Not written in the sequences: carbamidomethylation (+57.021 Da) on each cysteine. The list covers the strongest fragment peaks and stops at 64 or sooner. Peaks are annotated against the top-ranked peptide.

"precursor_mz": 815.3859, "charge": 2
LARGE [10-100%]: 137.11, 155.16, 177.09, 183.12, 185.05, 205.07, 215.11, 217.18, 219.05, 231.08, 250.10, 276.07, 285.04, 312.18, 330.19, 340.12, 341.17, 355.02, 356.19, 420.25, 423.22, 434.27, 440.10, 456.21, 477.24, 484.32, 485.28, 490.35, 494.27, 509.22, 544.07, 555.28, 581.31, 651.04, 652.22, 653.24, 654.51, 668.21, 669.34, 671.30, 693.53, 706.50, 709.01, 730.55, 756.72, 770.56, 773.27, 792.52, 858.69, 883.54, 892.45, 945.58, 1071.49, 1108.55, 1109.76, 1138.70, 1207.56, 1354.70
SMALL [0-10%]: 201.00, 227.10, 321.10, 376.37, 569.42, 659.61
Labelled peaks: 137.11 y1-H2O | 155.16 y1 | 177.09 a2 | 205.07 b2 | 276.07 b3 | 341.17 y3 | 423.22 b4 | 456.21 y4 | 494.27 a5 | 555.28 y5 | 669.34 y6 | 945.58 y8 | 1108.55 y9 | 1207.56 y10 | 1354.70 y11
Matches:
1. GFAFVYFENVDDAK(+8.01) (confident)
Theoretical neutral mass: 1628.7602 Da
Explained intensity: 42%
Protein match: Transformer-2 protein homolog beta (TRA2B, P62995)
Residues: 160-173
Taxon: Homo sapiens
Neutral mass: 1628.757 Da

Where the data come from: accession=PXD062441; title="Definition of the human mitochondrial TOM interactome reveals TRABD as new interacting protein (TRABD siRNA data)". Organism(s): Homo sapiens. Recorded for this sample: strain: HEK293 Flp-In T-REx; material: whole cell lysate; medium: SILAC DMEM high glucose with 10% dialyzed FBS; time: 72 h after siRNA transfection; silac mix: TRABD siRNA versus non-targeting siRNA. Proteins were subjected to digestion with trypsin. Note that the data were acquired on Orbitrap Ascend with HCD fragmentation. Low-resolution MS/MS; allow 0.5 m/z on fragment masses.